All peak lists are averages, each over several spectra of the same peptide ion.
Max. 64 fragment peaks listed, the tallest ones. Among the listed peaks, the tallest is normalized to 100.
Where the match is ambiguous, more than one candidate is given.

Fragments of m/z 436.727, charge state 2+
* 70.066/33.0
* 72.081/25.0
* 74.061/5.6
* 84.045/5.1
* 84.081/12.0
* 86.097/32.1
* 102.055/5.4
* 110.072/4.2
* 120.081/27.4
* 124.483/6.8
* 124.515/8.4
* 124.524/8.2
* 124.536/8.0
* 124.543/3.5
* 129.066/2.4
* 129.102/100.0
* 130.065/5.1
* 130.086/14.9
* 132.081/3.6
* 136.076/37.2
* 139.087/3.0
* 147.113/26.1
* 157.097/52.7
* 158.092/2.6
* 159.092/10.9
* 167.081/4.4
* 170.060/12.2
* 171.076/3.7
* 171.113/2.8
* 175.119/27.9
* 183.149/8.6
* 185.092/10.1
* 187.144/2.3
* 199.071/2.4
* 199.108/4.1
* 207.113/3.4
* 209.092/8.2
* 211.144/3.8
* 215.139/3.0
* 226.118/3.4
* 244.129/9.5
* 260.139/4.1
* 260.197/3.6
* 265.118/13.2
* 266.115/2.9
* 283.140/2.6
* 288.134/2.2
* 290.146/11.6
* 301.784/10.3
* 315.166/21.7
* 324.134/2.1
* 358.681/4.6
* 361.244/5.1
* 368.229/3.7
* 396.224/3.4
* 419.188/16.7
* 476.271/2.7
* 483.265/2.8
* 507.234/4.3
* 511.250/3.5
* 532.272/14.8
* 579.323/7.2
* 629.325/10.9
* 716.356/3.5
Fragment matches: 70.066 (immonium P), 72.081 (immonium V), 84.045 (immonium E-18), 86.097 (immonium L/I), 102.055 (immonium E), 129.102 (a2), 139.087 (b2-18), 157.097 (b2), 158.092 (y1-17), 167.081 (SP-18 internal), 175.119 (y1), 183.149 (PL-28 internal), 185.092 (SP internal), 211.144 (PL internal), 226.118 (b3-18), 244.129 (b3), 290.146 (y2), 315.166 (y5^2), 358.681 (y6^2), 419.188 (y3), 532.272 (y4), 629.325 (y5), 716.356 (y6)
Best hit: GVSPLEDR (confidence 99%)
PTMs: none; Source protein: Alanine racemase, biosynthetic (alr, P0A6B4); Protein positions: 216-223; Species: Escherichia coli

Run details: Taxon: Escherichia coli. For these spectra the fragmentation method was HCD.